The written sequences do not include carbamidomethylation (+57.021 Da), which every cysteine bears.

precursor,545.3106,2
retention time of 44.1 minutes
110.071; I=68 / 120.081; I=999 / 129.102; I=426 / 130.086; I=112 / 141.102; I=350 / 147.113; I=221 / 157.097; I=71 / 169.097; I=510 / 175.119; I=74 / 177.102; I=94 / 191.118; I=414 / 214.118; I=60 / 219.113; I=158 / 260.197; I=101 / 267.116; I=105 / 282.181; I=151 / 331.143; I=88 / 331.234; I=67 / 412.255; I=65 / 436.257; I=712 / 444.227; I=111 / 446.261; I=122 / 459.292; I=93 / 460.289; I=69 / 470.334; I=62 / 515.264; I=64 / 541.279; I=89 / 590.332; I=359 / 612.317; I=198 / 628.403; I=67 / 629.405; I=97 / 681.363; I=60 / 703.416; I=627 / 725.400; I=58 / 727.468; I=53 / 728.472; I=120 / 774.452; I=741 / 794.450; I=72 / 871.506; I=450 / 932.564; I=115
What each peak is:
| m/z | ion |
|---|---|
| 147.113 | y1 |
| 260.197 | y2 |
| 331.234 | y3 |
| 459.292 | y4 |
| 590.332 | y5 |
| 703.416 | y6 |
| 774.452 | y7 |
| 871.506 | y8 |
| 436.257 | y8++ |
| 219.113 | b2 |
| 129.102 | y1-H2O |
| 130.086 | y1-NH3 |
| 191.118 | a2 |
| 141.102 | AP-CO internal |
| 169.097 | AP internal |
| 282.181 | PAI internal |
| 331.143 | MQA internal |
| 444.227 | AIMQ internal |
| 541.279 | PAIMQ internal |
| 612.317 | PAIMQA internal |
| 120.081 | F immonium |
Candidate peptides:
1. FAPAIMQALK [confident]
Precursor mass error: +1.3 ppm | Backbone bonds with an ion: 8 of 9 | Taxon: Homo sapiens | Precursor neutral mass: 1088.607 Da | Order not shown by the fragments: F1-A2

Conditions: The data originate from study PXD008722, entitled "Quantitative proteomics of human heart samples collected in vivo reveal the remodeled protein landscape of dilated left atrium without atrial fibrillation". The analysed material came from Homo sapiens. Experimental condition: material: right atrium biopsy; clinical group: mitral valve regurgitation; fraction: 6. The protease used was trypsin. These are HCD spectra acquired on Q Exactive.